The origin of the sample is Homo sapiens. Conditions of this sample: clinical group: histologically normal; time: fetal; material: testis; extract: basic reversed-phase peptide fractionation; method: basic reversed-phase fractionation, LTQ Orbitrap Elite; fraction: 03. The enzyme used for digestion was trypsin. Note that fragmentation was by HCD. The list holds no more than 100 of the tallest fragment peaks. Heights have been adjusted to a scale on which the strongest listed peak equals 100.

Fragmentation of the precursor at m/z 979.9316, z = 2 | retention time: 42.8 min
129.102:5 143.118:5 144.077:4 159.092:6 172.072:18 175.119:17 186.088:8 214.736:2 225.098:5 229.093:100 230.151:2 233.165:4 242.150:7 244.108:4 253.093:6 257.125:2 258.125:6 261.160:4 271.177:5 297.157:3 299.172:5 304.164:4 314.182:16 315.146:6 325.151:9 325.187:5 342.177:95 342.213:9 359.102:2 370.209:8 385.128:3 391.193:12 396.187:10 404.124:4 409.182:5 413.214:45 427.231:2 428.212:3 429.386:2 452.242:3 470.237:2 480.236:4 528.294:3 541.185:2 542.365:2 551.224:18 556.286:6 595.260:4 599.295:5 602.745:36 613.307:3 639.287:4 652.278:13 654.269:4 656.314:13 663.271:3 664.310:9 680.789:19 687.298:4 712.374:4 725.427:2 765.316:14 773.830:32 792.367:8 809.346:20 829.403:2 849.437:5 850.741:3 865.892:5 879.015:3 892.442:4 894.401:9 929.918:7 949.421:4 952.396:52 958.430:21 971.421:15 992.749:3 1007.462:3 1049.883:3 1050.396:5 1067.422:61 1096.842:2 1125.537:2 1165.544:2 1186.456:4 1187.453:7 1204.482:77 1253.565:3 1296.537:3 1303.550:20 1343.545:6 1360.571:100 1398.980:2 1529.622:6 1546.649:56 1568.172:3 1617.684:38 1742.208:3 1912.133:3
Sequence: [Carbamyl]-GAGLAWGVHDC[Carbamidomethyl]QLC[Carbamidomethyl]SER
Conf.: 99%
Modifications: carbamylation on the N-terminus, carbamidomethylation on C11 and carbamidomethylation on C14 | Chemical formula: C80H123N27O27S2 | Precursor mass error: -1.9 ppm | Protein match: Latent-transforming growth factor beta-binding protein 4 (LTBP4, Q8N2S1) | Organism: Homo sapiens | Order not fixed by the main ion series: none
Assignments: 144.077 (a2+); 159.092 (W immonium); 172.072 (b2+); 175.119 (y1+); 225.098 (int. HD-CO); 229.093 (b3+); 242.150 (int. QL); 244.108 (int. WG); 253.093 (int. HD); 258.125 (int. AW); 304.164 (y2+); 314.182 (a4+); 315.146 (int. AWG); 342.177 (b4+); 391.193 (y3+); 404.124 (int. DC[Carbamidomethyl]Q); 409.182 (int. GVHD); 413.214 (b5+); 480.236 (int. WGVH); 541.185 (int. HDC[Carbamidomethyl]Q); 551.224 (y4+); 599.295 (b6+); 602.745 (y9++); 652.278 (y10++); 656.314 (b7+); 664.310 (y5+); 680.789 (y11++); 765.316 (y12-NH3++); 773.830 (y12++); 792.367 (y6+); 809.346 (y13++); 865.892 (y14++); 892.442 (b9+); 894.401 (y15++); 929.918 (y16++); 952.396 (y7+); 971.421 (parent-NH3++); 1007.462 (b10+); 1050.396 (y8-NH3+); 1067.422 (y8+); 1187.453 (y9-NH3+); 1204.482 (y9+); 1303.550 (y10+); 1343.545 (y11-NH3+); 1360.571 (y11+); 1529.622 (y12-NH3+); 1546.649 (y12+); 1617.684 (y13+)